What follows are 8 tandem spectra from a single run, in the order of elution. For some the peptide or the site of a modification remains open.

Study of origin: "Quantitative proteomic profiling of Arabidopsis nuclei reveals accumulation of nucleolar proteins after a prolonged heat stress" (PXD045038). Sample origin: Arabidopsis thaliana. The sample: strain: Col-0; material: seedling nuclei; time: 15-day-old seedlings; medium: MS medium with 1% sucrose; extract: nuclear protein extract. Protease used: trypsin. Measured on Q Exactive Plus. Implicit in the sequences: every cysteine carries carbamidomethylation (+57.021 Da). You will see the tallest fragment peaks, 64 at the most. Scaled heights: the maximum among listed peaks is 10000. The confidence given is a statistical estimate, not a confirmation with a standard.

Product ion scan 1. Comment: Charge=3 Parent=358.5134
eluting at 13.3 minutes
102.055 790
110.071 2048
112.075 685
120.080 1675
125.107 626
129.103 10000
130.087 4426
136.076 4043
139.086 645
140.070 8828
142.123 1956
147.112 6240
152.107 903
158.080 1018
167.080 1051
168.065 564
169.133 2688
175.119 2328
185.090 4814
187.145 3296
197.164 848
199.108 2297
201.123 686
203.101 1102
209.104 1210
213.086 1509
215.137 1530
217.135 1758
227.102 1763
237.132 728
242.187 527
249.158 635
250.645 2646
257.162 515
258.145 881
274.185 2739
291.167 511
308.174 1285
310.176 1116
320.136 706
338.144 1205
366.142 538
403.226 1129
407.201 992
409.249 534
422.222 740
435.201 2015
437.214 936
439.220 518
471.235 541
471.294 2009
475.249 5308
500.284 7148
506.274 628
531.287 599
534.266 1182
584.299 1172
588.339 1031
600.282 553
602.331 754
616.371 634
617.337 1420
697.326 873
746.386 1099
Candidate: no confident match

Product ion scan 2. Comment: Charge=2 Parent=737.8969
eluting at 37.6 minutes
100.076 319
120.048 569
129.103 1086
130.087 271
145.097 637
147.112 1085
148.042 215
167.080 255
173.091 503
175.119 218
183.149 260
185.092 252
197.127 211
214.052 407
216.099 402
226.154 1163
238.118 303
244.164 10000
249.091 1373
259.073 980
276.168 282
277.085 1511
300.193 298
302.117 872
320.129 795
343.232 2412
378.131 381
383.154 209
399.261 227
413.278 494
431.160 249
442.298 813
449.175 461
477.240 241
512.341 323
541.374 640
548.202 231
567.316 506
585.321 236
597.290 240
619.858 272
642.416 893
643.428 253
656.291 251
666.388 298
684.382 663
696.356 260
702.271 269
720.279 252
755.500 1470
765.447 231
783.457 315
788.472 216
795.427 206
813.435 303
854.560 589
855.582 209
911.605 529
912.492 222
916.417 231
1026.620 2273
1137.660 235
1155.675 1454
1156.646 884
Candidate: ATM(+15.99)EN(+0.98)GVLTVVVPK, probability 95%
Elemental formula: C64H111N15O22S | Calculated monoisotopic mass: 1473.7749 Da | Backbone bonds with an ion: 12 of 13
Fragment ions:
  147.11 y1
  244.16 y2
  343.23 y3
  442.30 y4
  541.37 y5
  642.42 y6
  755.50 y7
  854.56 y8
  911.61 y9
  1026.62 y10
  1155.68 y11
  173.09 b2
  320.13 b3
  449.18 b4
  720.28 b7
  129.10 y1-H2O
  130.09 y1-NH3
  226.15 y2-H2O
  1137.66 y11-H2O
  302.12 b3-H2O
  431.16 b4-H2O
  702.27 b7-H2O
  916.42 b9-H2O
  145.10 a2
  197.13 int(VP)
  249.09 int(TM(+15.99))
  259.07 int(M(+15.99)E-H2O)
  277.09 int(M(+15.99)E)
  300.19 int(TVV)
  378.13 int(TM(+15.99)E)
  399.26 int(TVVV)

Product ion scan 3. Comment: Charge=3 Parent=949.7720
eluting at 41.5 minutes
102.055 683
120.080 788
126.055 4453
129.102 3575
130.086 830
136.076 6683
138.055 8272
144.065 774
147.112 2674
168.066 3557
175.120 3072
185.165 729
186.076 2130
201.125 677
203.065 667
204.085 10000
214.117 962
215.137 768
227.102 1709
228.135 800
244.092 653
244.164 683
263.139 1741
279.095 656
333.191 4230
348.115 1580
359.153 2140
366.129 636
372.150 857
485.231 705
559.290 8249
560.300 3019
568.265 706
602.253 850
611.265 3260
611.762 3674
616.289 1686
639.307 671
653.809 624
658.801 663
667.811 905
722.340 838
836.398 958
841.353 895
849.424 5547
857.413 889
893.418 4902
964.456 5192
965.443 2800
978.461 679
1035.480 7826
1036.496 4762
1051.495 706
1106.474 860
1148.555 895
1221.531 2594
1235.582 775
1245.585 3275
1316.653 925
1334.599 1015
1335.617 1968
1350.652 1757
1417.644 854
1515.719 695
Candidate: VGGTNHSH(+15.99)ATQDLYDSIAAGNYPEWK, probability 35%; alternatively VGGTNH(+15.99)SHATQDLYDSIAAGNYPEWK, probability 35%
The doubt is over which residue is modified.
Fragment ions under the best match:
  147.11 y1
  333.19 y2
  559.29 y4
  722.34 y5
  836.40 y6
  893.42 y7
  964.46 y8
  1035.48 y9
  1148.56 y10
  1235.58 y11
  1350.65 y12
  214.12 b3
  1221.53 b12
  611.27 b12^2
  1334.60 b13
  667.81 b13^2
  130.09 y1-NH3
  602.25 b12-H2O^2
  658.80 b13-H2O^2
  841.35 b16-H2O^2
  129.10 a2
  201.13 int(SI)
  203.07 int(DS)
  227.10 int(PE)
  244.09 int(QD)
  279.10 int(YD)
  366.13 int(YDS)
  102.06 E immonium
  136.08 Y immonium
  611.76 b12^2 iso1

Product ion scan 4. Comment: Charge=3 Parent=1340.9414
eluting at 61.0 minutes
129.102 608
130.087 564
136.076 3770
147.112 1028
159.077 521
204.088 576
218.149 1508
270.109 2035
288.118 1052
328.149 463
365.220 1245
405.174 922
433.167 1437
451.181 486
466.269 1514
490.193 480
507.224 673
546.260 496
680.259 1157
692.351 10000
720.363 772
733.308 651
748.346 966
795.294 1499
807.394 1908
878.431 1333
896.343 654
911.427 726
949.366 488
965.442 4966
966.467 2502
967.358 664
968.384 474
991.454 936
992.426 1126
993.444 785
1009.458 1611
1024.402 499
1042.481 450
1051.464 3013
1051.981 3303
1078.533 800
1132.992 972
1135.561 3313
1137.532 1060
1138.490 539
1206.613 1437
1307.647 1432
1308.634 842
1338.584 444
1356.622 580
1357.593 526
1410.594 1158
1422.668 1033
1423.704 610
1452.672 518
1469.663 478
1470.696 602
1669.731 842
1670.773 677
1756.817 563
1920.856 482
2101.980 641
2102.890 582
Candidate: YLGPFSENTPSYLTGEYPGDYGW(+3.99)DTAGLSADPETFAK, probability 35%
Fragment ions:
  147.11 y1
  218.15 y2
  365.22 y3
  466.27 y4
  692.35 y6
  807.39 y7
  878.43 y8
  965.44 y9
  1078.53 y10
  1135.56 y11
  1206.61 y12
  1307.65 y13
  1422.67 y14
  1051.46 y20^2
  1132.99 y21^2
  1009.46 b9
  1356.62 b12
  1756.82 b16
  129.10 y1-H2O
  130.09 y1-NH3
  1042.48 y20-H2O^2
  1669.73 y31-H2O^2
  1920.86 y36-NH3^2
  991.45 b9-H2O
  992.43 b9-NH3
  1338.58 b12-H2O
  1452.67 b13-NH3
  159.08 int(TG)
  270.11 int(PGD)
  288.12 int(TGE)
  328.15 int(PET)
  433.17 int(YPGD)
  451.18 int(TGEY)
  490.19 int(PGDYG)
  136.08 Y immonium

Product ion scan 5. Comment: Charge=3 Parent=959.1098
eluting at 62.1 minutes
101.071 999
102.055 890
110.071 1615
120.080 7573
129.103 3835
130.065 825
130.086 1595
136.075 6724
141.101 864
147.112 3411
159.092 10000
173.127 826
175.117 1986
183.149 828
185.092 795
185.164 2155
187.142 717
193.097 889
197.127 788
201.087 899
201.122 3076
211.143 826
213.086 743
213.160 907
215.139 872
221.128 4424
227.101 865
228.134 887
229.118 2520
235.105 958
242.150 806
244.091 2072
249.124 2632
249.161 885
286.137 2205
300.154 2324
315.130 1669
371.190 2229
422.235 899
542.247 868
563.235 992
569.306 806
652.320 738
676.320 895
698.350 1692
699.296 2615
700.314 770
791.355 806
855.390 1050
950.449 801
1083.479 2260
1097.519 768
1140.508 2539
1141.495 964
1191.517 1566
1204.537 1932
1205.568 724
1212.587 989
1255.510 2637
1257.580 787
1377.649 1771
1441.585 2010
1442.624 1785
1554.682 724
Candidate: TFNEALDTTQTVIWN(+0.98)GPMGVFEM(+15.99)EK, probability 90%
Elemental formula: C127H191N29O43S2 | Calculated monoisotopic mass: 2874.3092 Da | Backbone bonds with an ion: 12 of 24
Fragment ions:
  147.11 y1
  699.30 y5
  855.39 y7
  1083.48 y9
  542.25 y9^2
  1140.51 y10
  1255.51 y11
  1441.59 y12
  1554.68 y13
  249.12 b2
  563.24 b5
  676.32 b6
  791.36 b7
  129.10 y1-H2O
  130.09 y1-NH3
  130.07 y2-NH3^2
  1204.54 b11-H2O
  221.13 a2
  173.13 int(TV-CO)
  185.16 int(VI-CO)
  201.09 int(EA)
  201.12 int(TV)
  213.16 int(VI)
  229.12 int(LD)
  244.09 int(NE)
  300.15 int(ALD)
  315.13 int(NEA)
  101.07 Q immonium
  102.06 E immonium
  120.08 F immonium
  159.09 W immonium

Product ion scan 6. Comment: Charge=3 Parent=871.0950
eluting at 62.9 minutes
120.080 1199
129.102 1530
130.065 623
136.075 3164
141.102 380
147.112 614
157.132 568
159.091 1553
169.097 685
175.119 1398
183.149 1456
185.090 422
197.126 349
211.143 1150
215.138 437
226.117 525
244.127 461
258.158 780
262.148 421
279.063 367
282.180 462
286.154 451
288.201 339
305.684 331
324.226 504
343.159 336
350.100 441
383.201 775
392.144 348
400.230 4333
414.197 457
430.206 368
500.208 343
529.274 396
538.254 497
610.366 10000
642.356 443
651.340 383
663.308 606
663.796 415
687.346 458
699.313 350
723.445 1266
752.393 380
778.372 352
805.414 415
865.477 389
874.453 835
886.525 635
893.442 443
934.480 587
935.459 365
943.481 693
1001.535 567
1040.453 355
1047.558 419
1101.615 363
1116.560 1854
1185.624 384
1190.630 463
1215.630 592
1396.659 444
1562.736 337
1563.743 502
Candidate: WVDKIYELM(+31.99)DAVDDYIPIPQR, probability 90%
Elemental formula: C119H179N27O37S | Calculated monoisotopic mass: 2610.2676 Da | Backbone bonds with an ion: 14 of 20
Fragment ions:
  175.12 y1
  400.23 y3
  610.37 y5
  305.68 y5^2
  723.45 y6
  886.53 y7
  1001.54 y8
  1116.56 y9
  1215.63 y10
  286.15 b2
  529.27 b4
  642.36 b5
  805.41 b6
  1047.56 b8
  663.31 b10^2
  1396.66 b11
  383.20 y3-NH3
  258.16 a2
  183.15 int(IP-CO)
  211.14 int(IP)
  226.12 int(PQ)
  244.13 int(DK)
  279.06 int(M(+31.99)D)
  324.23 int(IPI)
  350.10 int(M(+31.99)DA)
  392.14 int(LM(+31.99)D)
  136.08 Y immonium
  159.09 W immonium

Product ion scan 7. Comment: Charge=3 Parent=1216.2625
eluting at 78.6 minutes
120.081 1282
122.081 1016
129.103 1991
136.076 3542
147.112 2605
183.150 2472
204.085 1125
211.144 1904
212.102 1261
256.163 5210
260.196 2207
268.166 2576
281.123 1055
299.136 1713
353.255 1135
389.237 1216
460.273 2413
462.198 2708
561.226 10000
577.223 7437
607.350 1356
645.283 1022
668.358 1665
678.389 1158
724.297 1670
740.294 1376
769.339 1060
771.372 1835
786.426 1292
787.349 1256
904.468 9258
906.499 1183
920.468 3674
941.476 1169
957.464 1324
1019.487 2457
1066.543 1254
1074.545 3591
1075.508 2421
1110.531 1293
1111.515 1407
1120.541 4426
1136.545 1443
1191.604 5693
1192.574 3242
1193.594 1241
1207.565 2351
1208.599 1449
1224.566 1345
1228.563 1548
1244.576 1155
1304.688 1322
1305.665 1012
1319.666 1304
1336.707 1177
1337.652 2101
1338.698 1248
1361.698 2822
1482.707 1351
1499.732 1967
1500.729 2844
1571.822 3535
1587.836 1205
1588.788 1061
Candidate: VAGNGPLGEAEDLLYP(+15.99)GGSFDPLGLATDPEAFAELK, probability 40%
Fragment ions:
  147.11 y1
  260.20 y2
  389.24 y3
  460.27 y4
  607.35 y5
  678.39 y6
  904.47 y8
  1019.49 y9
  1120.54 y10
  1191.60 y11
  1304.69 y12
  1361.70 y13
  1571.82 y15
  786.43 y15^2
  1074.55 y21^2
  1499.73 b15
  129.10 y1-H2O
  1319.67 b14-NH3
  1482.71 b15-NH3
  268.17 int(GPL)
  462.20 int(P(+15.99)GGSF)
  577.22 int(P(+15.99)GGSFD)
  645.28 int(PEAFAE)
  120.08 F immonium
  136.08 Y immonium
  1500.73 b15 iso1

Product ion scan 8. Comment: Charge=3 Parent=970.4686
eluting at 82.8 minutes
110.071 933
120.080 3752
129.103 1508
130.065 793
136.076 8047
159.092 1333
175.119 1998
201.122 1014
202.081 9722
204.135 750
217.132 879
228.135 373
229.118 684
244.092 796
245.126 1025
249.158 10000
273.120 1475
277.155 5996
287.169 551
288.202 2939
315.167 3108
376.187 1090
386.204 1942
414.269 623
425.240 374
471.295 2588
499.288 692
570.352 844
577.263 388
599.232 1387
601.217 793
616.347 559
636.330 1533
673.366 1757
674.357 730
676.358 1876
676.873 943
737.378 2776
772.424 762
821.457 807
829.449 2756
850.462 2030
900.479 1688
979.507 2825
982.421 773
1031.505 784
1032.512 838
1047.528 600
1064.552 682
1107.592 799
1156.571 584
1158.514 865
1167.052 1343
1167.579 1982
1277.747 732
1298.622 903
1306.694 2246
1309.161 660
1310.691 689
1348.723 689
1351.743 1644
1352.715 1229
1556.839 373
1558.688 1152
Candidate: SNIFDPFSLDVWDPFKELTSSSLSR plus a sodium ion in place of a proton (+21.982 Da), site not determined, probability 40%
Fragment ions:
  175.12 y1
  636.33 y6
  737.38 y7
  850.46 y8
  979.51 y9
  1107.59 y10
  1351.74 y12
  676.36 y12^2
  202.08 b2
  315.17 b3
  577.26 b5
  1158.51 b10
  1558.69 b13
  245.13 y2-NH3
  287.17 a3
  376.19 int(IFD)
  120.08 F immonium
  159.09 W immonium